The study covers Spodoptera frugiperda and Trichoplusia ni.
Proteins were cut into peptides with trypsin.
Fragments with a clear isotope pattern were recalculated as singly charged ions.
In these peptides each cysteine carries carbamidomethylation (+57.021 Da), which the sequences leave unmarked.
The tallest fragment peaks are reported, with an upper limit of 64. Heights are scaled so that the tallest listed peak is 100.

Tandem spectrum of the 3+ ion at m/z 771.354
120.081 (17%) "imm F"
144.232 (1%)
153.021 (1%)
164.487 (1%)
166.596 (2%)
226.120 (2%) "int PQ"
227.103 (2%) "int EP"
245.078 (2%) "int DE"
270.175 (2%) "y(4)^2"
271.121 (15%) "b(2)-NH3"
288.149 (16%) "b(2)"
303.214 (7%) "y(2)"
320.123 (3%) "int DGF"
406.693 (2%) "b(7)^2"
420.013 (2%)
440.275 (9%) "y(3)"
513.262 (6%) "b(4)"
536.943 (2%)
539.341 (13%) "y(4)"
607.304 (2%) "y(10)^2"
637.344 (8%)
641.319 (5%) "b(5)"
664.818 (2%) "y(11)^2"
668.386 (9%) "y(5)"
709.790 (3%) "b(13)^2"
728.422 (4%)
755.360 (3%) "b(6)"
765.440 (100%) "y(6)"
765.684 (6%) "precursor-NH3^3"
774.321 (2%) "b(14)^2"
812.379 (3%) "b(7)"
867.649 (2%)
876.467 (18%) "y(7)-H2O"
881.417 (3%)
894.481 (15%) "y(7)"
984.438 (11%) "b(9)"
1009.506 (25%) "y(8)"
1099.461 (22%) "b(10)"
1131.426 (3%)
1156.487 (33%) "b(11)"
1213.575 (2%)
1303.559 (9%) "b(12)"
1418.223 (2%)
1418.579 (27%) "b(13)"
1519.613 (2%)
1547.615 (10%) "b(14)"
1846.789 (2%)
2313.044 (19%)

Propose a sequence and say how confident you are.
1. MRPQQNGGDDGFDEPEVHRK (confidence 99%)

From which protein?
Heterogeneous nuclear ribonucleoprotein A1, A2/B1 homolog (LOC118269926, A0A2H1VBA5, Spodoptera frugiperda), residues 1 to 20; it is shared, with other genes numbering 1.

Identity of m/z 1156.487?
The signal at m/z 1156.487 is annotated b(11): the first 11 residues (MRPQQNGGDDG), charge 1+.

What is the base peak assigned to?
m/z 765.440 is labelled y(6), which refers to the last 6 residues (PEVHRK), charge 1+.

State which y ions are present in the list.
y2, y3, y4, y5, y6, y7, y8, y10 and y11.